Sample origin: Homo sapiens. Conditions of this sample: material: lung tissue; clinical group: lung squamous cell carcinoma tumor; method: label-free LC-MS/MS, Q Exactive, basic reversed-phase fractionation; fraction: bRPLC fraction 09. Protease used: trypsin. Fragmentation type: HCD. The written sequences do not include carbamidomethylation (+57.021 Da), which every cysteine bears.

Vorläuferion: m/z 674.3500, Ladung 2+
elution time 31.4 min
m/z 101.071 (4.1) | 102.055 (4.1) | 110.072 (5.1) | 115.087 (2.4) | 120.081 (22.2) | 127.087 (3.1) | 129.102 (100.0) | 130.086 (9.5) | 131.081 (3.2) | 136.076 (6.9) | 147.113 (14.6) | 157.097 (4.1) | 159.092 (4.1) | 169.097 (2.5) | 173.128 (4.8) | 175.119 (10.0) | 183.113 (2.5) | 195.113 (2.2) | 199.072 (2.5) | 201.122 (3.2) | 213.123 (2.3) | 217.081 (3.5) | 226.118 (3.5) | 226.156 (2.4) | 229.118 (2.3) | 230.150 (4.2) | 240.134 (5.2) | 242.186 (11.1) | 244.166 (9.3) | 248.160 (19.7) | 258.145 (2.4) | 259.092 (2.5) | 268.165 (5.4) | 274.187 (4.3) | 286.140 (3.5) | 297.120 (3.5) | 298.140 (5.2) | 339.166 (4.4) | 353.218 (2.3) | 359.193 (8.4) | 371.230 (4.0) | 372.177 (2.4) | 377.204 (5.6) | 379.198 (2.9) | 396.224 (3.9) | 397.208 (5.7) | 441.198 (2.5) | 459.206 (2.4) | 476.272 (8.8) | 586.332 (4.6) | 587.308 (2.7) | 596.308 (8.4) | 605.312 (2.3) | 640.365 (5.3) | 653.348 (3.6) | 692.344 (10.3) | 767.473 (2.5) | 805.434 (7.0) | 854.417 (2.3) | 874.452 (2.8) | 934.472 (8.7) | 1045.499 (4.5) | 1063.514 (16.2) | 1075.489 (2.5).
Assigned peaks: 147.11 [y(1) +K], 248.16 [y(2) +T], 377.20 [y(3) +E], 476.27 [y(4) +V], 605.31 [y(5) +E], 692.34 [y(6) +S], 805.43 [y(7) +L], 934.47 [y(8) +E], 1063.51 [y(9) +E], 596.31 [y(10)++ +K], 157.10 [b(1) +[Carbamyl]-L], 130.09 [y(1)-NH3], 230.15 [y(2)-H2O], 359.19 [y(3)-H2O], 587.31 [y(5)-H2O], 1045.50 [y(9)-H2O], 268.17 [b(2)-NH3], 396.22 [b(3)-H2O], 397.21 [b(3)-NH3], 854.42 [b(7)-H2O], 129.10 [a(1)], 173.13 [int. LS-CO], 183.11 [int. LS-H2O], 199.07 [int. SE-H2O], 201.12 [int. LS], 217.08 [int. SE], 229.12 [int. EV], 240.13 [int. KE-H2O], 258.15 [int. KE], 259.09 [int. EE], 372.18 [int. EEL], 459.21 [int. EELS], 102.06 [immonium E]
Call: [Carbamyl]-LKEELSEVETK (0.90)
Molecular formula: C57H98N14O23; Theoretical neutral mass: 1346.6929 Da; Error: -5.5 ppm; Cleavages seen: 10 of 10; Protein match: Early endosome antigen 1 (EEA1, Q15075); Organism: Homo sapiens